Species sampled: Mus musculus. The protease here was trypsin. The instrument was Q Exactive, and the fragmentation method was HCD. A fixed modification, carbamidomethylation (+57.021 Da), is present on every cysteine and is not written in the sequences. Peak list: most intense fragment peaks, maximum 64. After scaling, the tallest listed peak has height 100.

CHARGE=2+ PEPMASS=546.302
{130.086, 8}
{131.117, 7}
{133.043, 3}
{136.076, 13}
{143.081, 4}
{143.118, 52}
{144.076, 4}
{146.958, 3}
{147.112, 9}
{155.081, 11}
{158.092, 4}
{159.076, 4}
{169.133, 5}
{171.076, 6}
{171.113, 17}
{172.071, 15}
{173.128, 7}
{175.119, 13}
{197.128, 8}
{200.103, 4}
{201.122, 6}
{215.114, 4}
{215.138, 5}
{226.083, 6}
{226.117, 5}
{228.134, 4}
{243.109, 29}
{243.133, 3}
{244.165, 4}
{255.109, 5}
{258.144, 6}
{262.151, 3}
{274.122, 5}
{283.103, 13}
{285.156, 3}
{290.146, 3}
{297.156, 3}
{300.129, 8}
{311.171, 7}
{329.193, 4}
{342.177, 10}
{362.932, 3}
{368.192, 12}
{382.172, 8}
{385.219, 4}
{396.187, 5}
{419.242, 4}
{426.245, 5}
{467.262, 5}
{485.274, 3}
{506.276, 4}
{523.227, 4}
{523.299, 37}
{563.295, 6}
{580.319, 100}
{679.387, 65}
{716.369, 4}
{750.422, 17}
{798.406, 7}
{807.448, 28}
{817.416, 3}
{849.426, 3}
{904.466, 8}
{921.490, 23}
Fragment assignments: a2 at 143.118, int. NG-CO at 144.076, int. GP at 155.081, y1-NH3 at 158.092, b2 at 171.113, int. NG at 172.071, y1 at 175.119, int. IN at 228.134, int. NGA at 243.109, b3 at 285.156, y3 at 329.193, b4 at 342.177, b5-NH3 at 396.187, y4 at 426.245, y5-NH3 at 506.276, y5 at 523.299, y6-NH3 at 563.295, y6 at 580.319, y7 at 679.387, y8 at 750.422, y9 at 807.448, y10-NH3 at 904.466, y10 at 921.490
Interpretation: GINGAVGPPGPR
ID confidence: 99%
Elemental formula: C47H78N16O14; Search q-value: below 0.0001; Measured neutral mass: 1090.589 Da; Residues the ladder does not order: G1-I2, G10-P11